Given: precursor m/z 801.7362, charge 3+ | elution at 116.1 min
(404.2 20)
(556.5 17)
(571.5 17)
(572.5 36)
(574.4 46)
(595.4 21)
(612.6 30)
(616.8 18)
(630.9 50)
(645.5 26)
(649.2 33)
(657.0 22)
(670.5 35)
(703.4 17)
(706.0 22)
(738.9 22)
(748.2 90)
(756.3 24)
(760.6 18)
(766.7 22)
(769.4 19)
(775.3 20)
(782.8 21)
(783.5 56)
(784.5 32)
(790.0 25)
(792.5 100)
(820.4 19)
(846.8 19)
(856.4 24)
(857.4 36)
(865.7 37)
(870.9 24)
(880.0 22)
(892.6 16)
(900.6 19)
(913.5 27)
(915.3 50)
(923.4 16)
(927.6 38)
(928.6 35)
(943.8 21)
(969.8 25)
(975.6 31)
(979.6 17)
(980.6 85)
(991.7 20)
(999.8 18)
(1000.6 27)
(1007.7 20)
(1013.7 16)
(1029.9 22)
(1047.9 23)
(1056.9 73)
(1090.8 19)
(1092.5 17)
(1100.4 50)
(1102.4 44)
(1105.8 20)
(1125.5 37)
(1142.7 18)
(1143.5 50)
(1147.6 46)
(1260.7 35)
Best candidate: AIYHDVEVYGIYN[+0.9840]GYAGLISGK
Assignment confidence: 98%
Formula: C112H163N25O34
Calculated mass: 2402.1794 Da
Explained intensity: 38%
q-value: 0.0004
Source protein: ATP-dependent 6-phosphofructokinase (pfkA, O34529)
Location: 27-48
Taxon: Bacillus subtilis
Residues whose order the peaks leave open: A1-V8, Y9-G10, G14-Y15, G17-L18, G21-K22
Peak labels:
404.2: y4
572.5: y11^2+
574.4: y6
630.9: b11^2+
645.5: y7
738.9: y14^2+
865.7: y9
870.9: b15-18^2+
880.0: b15^2+
915.3: b16^2+
927.6: b8
980.6: y10
991.7: b18-18^2+
1000.6: b18^2+
1056.9: b19^2+
1100.4: b20^2+
1143.5: y11
1147.6: b10
1260.7: b11

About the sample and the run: The sample was prepared from Bacillus subtilis subsp. subtilis str. 168. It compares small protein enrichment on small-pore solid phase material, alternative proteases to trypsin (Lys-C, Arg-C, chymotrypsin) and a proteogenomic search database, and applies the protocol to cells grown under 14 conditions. Peptides were produced with trypsin as the protease. The method of fragmentation was CID. The fragment scans are low resolution (about ±0.5 m/z).